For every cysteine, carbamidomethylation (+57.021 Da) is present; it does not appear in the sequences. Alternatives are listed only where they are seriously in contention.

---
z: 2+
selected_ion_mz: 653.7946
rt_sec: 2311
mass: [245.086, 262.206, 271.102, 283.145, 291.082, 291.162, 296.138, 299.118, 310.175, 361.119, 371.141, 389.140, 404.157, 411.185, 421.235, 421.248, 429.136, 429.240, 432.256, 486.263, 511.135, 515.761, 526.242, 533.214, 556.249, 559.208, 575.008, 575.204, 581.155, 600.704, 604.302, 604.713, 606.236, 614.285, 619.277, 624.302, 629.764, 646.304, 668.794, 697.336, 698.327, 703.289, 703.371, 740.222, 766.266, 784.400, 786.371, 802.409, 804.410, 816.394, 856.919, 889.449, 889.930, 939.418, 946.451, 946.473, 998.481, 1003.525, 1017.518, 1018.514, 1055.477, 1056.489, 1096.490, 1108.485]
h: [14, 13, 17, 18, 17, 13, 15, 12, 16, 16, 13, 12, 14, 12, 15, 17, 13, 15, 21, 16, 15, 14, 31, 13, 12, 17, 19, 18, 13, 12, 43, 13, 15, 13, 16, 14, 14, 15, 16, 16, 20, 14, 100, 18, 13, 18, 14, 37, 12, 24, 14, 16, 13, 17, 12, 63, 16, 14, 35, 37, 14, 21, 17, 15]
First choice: CEAGWVGDGSIR - secure
Modified residues: only the fixed ones
Calculated mass: 1305.5772 Da
Precursor mass error: -1.9 ppm
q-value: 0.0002
Residues the ladder does not order: C1-E2, G7-D8, G9-R12
Peak assignments: 432.256 = y4+; 604.302 = y6+ +GD; 703.371 = y7+ +V; 889.449 = y8+ +W; 946.473 = y9+ +G; 1017.518 = y10+ +A; 361.119 = b3+ +CEA; 703.289 = b6+ +GWV; 1018.514 = y10+ 13C

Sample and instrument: The protease used was trypsin. The instrument used was timsTOF Pro.